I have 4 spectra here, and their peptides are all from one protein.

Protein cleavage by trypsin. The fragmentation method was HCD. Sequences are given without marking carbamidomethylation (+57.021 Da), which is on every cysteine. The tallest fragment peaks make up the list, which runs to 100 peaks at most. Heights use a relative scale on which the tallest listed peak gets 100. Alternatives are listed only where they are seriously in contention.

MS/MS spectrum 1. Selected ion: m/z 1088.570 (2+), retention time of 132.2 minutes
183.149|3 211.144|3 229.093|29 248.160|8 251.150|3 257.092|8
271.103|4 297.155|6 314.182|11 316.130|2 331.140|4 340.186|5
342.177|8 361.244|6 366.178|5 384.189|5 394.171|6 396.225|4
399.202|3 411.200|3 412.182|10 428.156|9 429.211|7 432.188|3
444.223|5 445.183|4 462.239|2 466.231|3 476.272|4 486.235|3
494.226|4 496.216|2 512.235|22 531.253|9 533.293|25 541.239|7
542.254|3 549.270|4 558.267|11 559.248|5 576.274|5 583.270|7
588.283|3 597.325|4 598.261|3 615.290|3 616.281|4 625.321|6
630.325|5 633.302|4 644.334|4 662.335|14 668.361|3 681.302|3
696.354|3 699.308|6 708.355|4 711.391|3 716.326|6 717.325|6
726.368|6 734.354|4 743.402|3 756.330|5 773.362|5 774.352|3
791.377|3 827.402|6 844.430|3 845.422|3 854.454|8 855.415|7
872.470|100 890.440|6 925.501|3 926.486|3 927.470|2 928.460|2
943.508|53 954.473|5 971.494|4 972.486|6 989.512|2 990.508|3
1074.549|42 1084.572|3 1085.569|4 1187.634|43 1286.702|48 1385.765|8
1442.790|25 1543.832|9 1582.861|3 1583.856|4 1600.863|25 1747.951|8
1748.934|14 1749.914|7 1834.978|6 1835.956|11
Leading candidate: GGNLSFGTGVVIMAPLEGDITK
Chance of being right: 99%
Annotation: 183.149 (internal-PL-CO), 211.144 (internal-PL), 229.093 (b3), 248.160 (y2), 314.182 (a4), 340.186 (internal-PLE), 342.177 (b4), 361.244 (y3), 411.200 (b5-H2O), 412.182 (b5-NH3), 429.211 (b5), 476.272 (y4), 512.235 (internal-PLEGD), 533.293 (y5), 558.267 (b6-H2O), 559.248 (b6-NH3), 576.274 (b6), 615.290 (b7-H2O), 625.321 (internal-PLEGDI), 633.302 (b7), 662.335 (y6), 717.325 (b8-NH3), 734.354 (b8), 773.362 (b9-H2O), 791.377 (b9), 854.454 (y8-H2O), 872.470 (y8), 890.440 (b10), 925.501 (y9-H2O), 926.486 (y9-NH3), 943.508 (y9), 971.494 (b11-H2O), 972.486 (b11-NH3), 989.512 (b11), 1074.549 (y10), 1084.572 (b12-H2O), 1085.569 (b12-NH3), 1187.634 (y11), 1286.702 (y12), 1385.765 (y13), 1442.790 (y14), 1543.832 (y15), 1582.861 (y16-H2O), 1583.856 (y16-H2O iso1), 1600.863 (y16), 1834.978 (y18)

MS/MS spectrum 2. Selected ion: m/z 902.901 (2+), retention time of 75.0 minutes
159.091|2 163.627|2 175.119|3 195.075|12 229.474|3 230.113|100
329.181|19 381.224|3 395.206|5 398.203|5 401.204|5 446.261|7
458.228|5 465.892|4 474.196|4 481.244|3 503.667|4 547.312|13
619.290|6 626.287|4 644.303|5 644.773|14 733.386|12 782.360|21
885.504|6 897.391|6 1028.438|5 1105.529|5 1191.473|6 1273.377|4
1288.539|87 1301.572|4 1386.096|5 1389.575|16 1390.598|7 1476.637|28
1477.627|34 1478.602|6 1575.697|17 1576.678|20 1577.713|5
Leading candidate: TQVSTPYMDYSHGYR
Chance of being right: 99%
Annotation: 175.119 (y1), 230.113 (b2), 329.181 (b3), 395.206 (y3), 398.203 (b4-H2O), 619.290 (y5), 644.773 (y10++), 782.360 (y6), 897.391 (y7), 1028.438 (y8), 1191.473 (y9), 1288.539 (y10), 1389.575 (y11), 1476.637 (y12), 1575.697 (y13)

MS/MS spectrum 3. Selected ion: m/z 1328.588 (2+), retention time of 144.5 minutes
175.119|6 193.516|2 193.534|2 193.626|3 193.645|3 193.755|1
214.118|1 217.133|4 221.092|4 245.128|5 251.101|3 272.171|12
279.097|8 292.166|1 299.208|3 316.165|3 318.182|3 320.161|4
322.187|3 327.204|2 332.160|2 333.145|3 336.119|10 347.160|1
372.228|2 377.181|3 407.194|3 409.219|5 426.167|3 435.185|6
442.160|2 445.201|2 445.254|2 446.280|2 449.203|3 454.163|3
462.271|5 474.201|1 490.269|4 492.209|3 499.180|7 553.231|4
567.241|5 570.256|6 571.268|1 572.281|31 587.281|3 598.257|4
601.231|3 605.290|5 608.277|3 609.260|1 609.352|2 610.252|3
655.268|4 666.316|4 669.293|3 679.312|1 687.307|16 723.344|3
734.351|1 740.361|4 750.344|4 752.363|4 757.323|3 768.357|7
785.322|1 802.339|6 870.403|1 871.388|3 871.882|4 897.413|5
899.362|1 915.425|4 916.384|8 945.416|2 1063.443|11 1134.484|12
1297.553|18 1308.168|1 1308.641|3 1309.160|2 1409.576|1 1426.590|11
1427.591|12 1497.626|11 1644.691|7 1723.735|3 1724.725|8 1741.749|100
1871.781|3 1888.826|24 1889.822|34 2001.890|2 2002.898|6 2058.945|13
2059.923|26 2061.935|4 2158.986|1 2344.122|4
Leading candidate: YDYGVGLFPFAEYAFNDDYSFR
Chance of being right: 99%
Annotation: 175.119 (y1), 214.118 (internal-GVG), 217.133 (internal-FP-CO), 221.092 (internal-YG), 245.128 (internal-FP), 251.101 (a2), 279.097 (b2), 316.165 (internal-PFA), 318.182 (internal-GLF), 320.161 (internal-YGV), 322.187 (y2), 327.204 (internal-GVGL), 336.119 (internal-DYG), 377.181 (internal-YGVG), 409.219 (y3), 435.185 (internal-DYGV), 442.160 (b3), 499.180 (b4), 570.256 (a5), 572.281 (y4), 598.257 (b5), 655.268 (b6), 669.293 (y5-H2O), 679.312 (internal-PFAEYA), 687.307 (y5), 740.361 (a7), 750.344 (b7-H2O), 768.357 (b7), 785.322 (y6-NH3), 802.339 (y6), 871.388 (y14++), 871.882 (y14++ iso1), 897.413 (b8-H2O), 899.362 (y7-NH3), 915.425 (b8), 916.384 (y7), 1063.443 (y8), 1134.484 (y9), 1297.553 (y10), 1409.576 (y11-NH3), 1426.590 (y11), 1427.591 (y11 iso1), 1497.626 (y12), 1644.691 (y13), 1723.735 (y14-H2O), 1724.725 (y14-NH3), 1741.749 (y14), 1871.781 (y15-NH3), 1888.826 (y15), 1889.822 (y15 iso1), 2001.890 (y16), 2058.945 (y17)

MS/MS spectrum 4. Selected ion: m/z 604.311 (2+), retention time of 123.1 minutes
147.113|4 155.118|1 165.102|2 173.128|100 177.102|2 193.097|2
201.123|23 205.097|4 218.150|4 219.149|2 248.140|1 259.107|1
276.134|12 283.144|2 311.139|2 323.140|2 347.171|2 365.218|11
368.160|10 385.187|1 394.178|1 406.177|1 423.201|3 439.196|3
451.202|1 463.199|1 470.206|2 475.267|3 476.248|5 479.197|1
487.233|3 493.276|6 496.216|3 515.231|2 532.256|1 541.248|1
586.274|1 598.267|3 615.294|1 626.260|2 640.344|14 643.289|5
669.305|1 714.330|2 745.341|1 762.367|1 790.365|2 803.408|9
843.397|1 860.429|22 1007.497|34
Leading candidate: TVFGYFQFAK
Chance of being right: 99%
Annotation: 147.113 (y1), 173.128 (a2), 177.102 (internal-FG-CO), 201.123 (b2), 205.097 (internal-FG), 218.150 (y2), 248.140 (internal-FQ-CO), 276.134 (internal-FQ), 283.144 (internal-YF-CO), 311.139 (internal-YF), 347.171 (internal-QFA), 365.218 (y3), 368.160 (internal-FGY), 423.201 (internal-FQF), 439.196 (internal-YFQ), 475.267 (y4-H2O), 476.248 (y4-NH3), 493.276 (y4), 496.216 (internal-GYFQ), 515.231 (internal-FGYF), 640.344 (y5), 803.408 (y6), 843.397 (b7), 860.429 (y7), 1007.497 (y8)

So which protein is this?
Uncharacterized protein (B9G79_09075, A0A1Z3NDC5, Bdellovibrio bacteriovorus).

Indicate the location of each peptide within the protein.
GGNLSFGTGVVIMAPLEGDITK (111-132), TQVSTPYMDYSHGYR (149-163), YDYGVGLFPFAEYAFNDDYSFR (233-254), TVFGYFQFAK (255-264).

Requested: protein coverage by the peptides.
Coverage 22% (69/319 residues).